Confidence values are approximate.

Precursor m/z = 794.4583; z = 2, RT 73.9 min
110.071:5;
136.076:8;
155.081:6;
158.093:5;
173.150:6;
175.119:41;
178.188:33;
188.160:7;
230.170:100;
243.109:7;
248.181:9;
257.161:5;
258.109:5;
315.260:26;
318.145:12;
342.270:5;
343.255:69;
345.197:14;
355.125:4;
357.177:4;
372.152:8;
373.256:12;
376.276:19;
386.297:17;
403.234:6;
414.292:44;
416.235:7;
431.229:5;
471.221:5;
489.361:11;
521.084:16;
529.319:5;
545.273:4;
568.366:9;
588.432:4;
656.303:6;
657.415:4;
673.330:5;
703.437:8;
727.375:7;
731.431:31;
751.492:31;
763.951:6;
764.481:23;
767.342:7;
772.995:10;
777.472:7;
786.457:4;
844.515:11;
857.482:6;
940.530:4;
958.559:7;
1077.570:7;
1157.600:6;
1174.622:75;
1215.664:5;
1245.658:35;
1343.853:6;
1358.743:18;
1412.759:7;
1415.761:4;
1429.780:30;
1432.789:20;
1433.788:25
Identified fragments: 175.119 y(1) | 373.256 y(3) | 857.482 y(7) | 1077.570 y(9) | 1174.622 y(10) | 1245.658 y(11) | 343.255 b(1) | 414.292 b(2) | 568.366 b(4) | 731.431 b(5) | 844.515 b(6) | 958.559 b(7) | 1215.664 b(9) | 158.093 y(1)-NH3 | 257.161 y(2)-NH3 | 727.375 y(6)-NH3 | 1157.600 y(10)-NH3 | 315.260 a(1) | 386.297 a(2) | 703.437 a(5) | 155.081 internal PG | 243.109 internal NQ | 258.109 internal QE | 318.145 internal PGY | 357.177 internal QEV | 372.152 internal NQE | 431.229 internal PGYI | 471.221 internal NQEV | 545.273 internal PGYIN | 673.330 internal PGYINQ | 136.076 imm. Y | 230.170 whole tag
Best hit: [TMT6plex]-LAPGYINQEVVR
Reliability: near certain, 99%
Mods: a TMT 6/10/11-plex tag on the N-terminus
Elemental formula: C69[13C]4H119N18[15N]O20
Monoisotopic mass: 1586.8983 Da
Precursor error: +2.3 ppm
Explained intensity: 62%
Bond coverage: 9 of 11
Taxon: Homo sapiens
Neutral mass: 1586.902 Da

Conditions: Taxon: Homo sapiens. Digestion enzyme: trypsin. Recorded with HCD fragmentation (instrument: Q Exactive).